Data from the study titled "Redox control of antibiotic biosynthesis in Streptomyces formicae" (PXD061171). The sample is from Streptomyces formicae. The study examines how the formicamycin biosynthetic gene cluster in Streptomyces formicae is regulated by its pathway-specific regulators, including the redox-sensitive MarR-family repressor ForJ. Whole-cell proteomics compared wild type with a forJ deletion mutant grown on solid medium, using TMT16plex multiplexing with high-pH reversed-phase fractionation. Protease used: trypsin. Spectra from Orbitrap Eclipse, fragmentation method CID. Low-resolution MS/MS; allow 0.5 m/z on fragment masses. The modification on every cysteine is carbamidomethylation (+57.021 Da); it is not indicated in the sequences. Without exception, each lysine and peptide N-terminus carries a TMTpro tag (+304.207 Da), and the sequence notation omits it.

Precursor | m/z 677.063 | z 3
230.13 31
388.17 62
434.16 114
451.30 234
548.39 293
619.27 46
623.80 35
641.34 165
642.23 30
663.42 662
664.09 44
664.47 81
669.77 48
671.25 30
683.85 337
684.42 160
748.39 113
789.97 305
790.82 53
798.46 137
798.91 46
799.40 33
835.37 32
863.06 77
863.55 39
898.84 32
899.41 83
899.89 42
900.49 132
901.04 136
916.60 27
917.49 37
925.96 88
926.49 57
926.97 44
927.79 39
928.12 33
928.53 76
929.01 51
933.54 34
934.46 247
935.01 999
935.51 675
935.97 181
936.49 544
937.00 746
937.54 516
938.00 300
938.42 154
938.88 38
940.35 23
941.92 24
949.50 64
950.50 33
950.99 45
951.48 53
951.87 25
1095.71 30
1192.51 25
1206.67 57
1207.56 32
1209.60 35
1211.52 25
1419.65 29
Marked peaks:
ion	m/z
b1	434.16
y1	451.30
b2 or y4^2+	548.39
b3	619.27
y6^2+	641.34
y3	663.42
b7^2+	683.85
b4	748.39
b9^2+	789.97
y9^2+	798.46
b5	835.37
b6-NH3	917.49
b6	934.46
y4	1095.71
Proposed sequence: ENAESVKPDK [0.99]
PTMs: only the fixed ones; Chemical formula: C70[13C]21H152N16[15N]6O28; Theoretical neutral mass: 2028.1673 Da; Bond coverage: 7 of 9; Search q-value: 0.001; Observed mass: 2028.167 Da; Cleavage: one end was not made by the enzyme; Order taken from the database: N2-A3, P8-D9